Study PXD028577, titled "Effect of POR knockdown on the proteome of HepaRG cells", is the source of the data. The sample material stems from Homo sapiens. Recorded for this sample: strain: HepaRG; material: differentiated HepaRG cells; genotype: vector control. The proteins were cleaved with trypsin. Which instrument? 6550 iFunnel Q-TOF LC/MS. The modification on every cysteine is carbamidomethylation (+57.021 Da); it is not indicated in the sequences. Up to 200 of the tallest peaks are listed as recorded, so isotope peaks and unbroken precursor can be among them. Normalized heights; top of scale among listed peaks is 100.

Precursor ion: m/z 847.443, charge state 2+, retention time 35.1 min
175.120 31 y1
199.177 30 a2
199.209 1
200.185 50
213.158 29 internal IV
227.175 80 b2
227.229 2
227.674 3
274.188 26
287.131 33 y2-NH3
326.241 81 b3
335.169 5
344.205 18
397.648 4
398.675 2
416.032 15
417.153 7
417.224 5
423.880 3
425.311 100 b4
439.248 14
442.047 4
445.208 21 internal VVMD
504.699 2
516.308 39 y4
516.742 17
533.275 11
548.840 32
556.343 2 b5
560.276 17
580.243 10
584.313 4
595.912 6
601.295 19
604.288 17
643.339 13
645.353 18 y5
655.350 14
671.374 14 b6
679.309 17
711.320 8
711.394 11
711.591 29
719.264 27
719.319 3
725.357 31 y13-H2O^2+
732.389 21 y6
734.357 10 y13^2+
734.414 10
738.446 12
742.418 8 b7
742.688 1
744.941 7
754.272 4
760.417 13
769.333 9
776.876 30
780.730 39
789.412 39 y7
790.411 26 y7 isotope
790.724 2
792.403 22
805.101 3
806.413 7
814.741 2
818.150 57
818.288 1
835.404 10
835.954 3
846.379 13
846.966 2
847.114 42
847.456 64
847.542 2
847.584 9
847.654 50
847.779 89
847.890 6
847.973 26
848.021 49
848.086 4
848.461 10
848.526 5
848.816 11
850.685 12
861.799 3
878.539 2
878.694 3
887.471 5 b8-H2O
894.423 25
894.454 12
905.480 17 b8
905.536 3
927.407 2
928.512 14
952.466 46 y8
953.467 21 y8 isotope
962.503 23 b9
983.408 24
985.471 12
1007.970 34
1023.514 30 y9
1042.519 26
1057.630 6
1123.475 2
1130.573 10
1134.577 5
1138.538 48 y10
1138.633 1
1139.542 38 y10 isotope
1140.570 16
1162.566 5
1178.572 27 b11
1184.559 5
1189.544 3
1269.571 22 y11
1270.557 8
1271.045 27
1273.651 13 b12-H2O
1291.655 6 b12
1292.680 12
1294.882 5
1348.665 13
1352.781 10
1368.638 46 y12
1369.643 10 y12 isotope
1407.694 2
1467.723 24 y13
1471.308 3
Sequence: IIVVMDAYGSELVER - 0.99
Theoretical neutral mass: 1692.8757 Da
Share of listed intensity explained: 43%
Bonds covered: 12 of 14
Neutral mass: 1692.871 Da